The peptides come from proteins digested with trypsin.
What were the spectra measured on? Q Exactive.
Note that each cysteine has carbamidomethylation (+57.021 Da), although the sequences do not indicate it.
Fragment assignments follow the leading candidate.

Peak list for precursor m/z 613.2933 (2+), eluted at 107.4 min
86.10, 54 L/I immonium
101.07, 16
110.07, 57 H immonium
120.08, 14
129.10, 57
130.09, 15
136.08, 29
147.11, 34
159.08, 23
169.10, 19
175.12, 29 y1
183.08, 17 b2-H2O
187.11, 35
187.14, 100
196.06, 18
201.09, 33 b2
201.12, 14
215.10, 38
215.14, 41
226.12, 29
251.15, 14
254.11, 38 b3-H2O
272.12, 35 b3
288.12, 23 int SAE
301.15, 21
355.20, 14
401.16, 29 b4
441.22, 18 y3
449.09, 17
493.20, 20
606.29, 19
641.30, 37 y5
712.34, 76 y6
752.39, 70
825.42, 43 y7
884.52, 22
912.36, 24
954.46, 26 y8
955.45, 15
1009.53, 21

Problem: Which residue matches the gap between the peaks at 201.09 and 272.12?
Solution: Observed 71.03, residue mass 71.04, matched to alanine (A).

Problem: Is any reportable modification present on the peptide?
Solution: Yes, as follows: acetylation on the N-terminus.

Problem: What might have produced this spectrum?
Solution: [Acetyl]-ASAEIAAEHER, 99%

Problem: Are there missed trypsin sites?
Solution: Count: 0.

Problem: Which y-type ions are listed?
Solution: y1, y3, y5, y6, y7 and y8.